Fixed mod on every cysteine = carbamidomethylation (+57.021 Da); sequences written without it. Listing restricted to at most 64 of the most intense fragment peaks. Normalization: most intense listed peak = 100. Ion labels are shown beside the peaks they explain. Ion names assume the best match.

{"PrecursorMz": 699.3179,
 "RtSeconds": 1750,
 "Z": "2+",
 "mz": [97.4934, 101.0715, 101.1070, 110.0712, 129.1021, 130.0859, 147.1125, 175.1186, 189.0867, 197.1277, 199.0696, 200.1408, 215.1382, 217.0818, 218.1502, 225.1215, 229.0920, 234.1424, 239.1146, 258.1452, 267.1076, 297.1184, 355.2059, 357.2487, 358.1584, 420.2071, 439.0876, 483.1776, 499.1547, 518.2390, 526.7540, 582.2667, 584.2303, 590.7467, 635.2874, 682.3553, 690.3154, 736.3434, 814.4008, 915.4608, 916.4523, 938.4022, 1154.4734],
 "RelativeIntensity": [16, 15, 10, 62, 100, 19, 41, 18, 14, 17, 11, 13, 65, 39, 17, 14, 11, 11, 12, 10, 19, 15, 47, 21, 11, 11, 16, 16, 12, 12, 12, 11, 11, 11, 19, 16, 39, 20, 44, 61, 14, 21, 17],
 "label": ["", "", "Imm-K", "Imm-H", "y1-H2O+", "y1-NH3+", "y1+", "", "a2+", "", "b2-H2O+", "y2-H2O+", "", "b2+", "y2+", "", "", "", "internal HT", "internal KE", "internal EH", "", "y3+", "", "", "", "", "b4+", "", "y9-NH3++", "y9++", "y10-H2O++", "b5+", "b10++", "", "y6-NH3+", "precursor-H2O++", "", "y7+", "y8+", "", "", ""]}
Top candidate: SEEHTDSKEHAK [99%]
Modified residues: none | Formula: C56H88N18O24 | Calculated mass: 1396.6219 Da | Cleavages seen: 7 of 11 | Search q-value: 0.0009 | Neutral mass: 1396.621 Da | Residues whose order the peaks leave open: S1-E2, D6-E9

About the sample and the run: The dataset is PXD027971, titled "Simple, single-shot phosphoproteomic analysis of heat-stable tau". Species listed for the study: Macaca mulatta and Rattus norvegicus. Heat-stable (boiled, high salt, beta-mercaptoethanol) brain lysate; DTT or TCEP reduction, iodoacetamide alkylation, trypsin digestion, C18 desalting; total or TiO2-enriched phosphopeptides; nanoAcquity C18 140 min gradient, Q Exactive Plus, top-20 DDA HCD. The sample: material: dorsolateral prefrontal cortex; time: 19.5 years of age; age group: aged, low tau phosphorylation; extract: heat-stable fraction, total lysate (unenriched). The peptides come from proteins digested with trypsin.